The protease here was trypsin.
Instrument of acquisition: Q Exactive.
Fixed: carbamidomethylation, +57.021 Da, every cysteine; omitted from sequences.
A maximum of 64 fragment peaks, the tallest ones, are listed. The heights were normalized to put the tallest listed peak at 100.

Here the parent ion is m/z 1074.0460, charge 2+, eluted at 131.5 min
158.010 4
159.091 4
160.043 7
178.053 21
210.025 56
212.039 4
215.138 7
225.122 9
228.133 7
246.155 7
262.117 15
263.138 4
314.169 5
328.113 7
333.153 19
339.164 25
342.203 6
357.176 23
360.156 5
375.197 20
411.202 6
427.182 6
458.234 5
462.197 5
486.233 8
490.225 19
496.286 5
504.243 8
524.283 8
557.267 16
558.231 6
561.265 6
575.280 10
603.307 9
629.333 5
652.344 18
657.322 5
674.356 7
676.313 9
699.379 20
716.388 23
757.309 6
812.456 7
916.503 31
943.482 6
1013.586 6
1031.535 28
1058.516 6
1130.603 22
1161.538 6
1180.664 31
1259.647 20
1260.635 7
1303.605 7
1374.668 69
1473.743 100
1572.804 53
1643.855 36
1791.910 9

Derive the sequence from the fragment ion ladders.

The precursor, m/z 1074.0460 with charge state 2+, has neutral mass 2146.077 Da.

y ladder, starting at 19.018 for water plus a proton, read from the C-terminus:
y2 246.155: +227.137 = a gap that fits A + R, or L/I + N, or Q + V (order open)
y3 375.197: +129.042 = E
y4 490.225: +115.028 = D
y5 603.307: +113.082 = L/I
y6 716.388: +113.081 = L/I
y8 916.503: +200.115 = a gap that fits L/I + S, or T + V (order open)
y9 1031.535: +115.032 = D
y10 1130.603: +99.068 = V
y11 1259.647: +129.044 = E
y12 1374.668: +115.021 = D
y13 1473.743: +99.075 = V
y14 1572.804: +99.061 = V
y15 1643.855: +71.051 = A
Last y ion to whole peptide (MH+): 503.23 = a gap, not read here

Start at 1.007 (a proton) and follow the b series from the N-terminus:
b 357.176: +356.169 = a gap, not read here
b 504.243: +147.067 = F
b 575.280: +71.037 = A
b 674.356: +99.076 = V

So far the sequence reads (356.169 Da)FAVVDEVD(200.115 Da)LLDE(227.137 Da), with masses in place of the unread parts. Leu and Ile weigh the same, so both are written L.

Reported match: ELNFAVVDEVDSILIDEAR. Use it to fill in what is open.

Gap 356.169 -> ELN (356.170)
Gap 200.115 -> SI (200.116)
Gap 227.137 -> AR (227.138)
Calculated mass 2146.079 Da; observed 2146.077 Da.

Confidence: 99%
Annotation:
- 215.138: a2
- 225.122: b2-H2O
- 228.133: int LN
- 246.155: y2
- 262.117: int NF
- 314.169: int VVD
- 333.153: int NFA
- 339.164: b3-H2O
- 342.203: int LID
- 357.176: b3
- 375.197: y3
- 486.233: b4-H2O
- 490.225: y4
- 504.243: b4
- 557.267: b5-H2O
- 575.280: b5
- 603.307: y5
- 657.322: b6-NH3
- 674.356: b6
- 716.388: y6
- 812.456: y7-NH3
- 916.503: y8
- 1031.535: y9
- 1130.603: y10
- 1259.647: y11
- 1374.668: y12
- 1473.743: y13
- 1572.804: y14
- 1643.855: y15